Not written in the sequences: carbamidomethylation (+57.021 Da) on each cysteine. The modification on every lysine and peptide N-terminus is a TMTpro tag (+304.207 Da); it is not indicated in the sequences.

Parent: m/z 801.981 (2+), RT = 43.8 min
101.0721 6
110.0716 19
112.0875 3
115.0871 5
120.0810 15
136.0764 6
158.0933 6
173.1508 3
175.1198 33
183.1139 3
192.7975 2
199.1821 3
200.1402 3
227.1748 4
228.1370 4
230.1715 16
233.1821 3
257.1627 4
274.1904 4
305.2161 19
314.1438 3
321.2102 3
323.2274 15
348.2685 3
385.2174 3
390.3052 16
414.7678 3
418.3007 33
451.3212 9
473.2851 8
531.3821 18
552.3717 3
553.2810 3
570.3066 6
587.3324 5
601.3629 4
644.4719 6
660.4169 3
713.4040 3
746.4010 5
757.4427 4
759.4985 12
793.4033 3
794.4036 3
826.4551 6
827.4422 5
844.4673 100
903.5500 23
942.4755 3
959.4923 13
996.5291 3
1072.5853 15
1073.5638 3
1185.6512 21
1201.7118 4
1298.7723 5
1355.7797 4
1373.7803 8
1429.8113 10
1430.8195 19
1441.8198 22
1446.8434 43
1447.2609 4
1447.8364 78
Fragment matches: 844.47 -> y8, 418.30 -> b1, 175.12 -> y1, 903.55 -> b6, 1185.65 -> y11, 305.22 -> cleaved tag, 531.38 -> b2, 390.31 -> a1, 1072.59 -> y10, 959.49 -> y9, 759.50 -> b4, 473.29 -> y4, 570.31 -> y5-NH3, 158.09 -> y1-NH3, 644.47 -> b3, 101.07 -> imm Q, 826.46 -> y8-H2O, 587.33 -> y5, 827.44 -> y8-NH3, 257.16 -> y2-NH3, 274.19 -> y2, 228.14 -> int(IN), 757.44 -> y7, 227.17 -> int(LL), 1201.71 -> b9, 200.14 -> int(IN-CO), 942.48 -> y9-NH3, 199.18 -> int(LL-CO), 112.09 -> imm R-NH3, 385.22 -> y3-NH3
Best candidate: LLLDSGINAQVR, almost certain
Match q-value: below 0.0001 | Species: Mus musculus | Order taken from the database: none

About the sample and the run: Sample source (organism): Mus musculus. The sample: material: medial prefrontal cortex. Digested with trypsin. Source instrument: Orbitrap Fusion Lumos.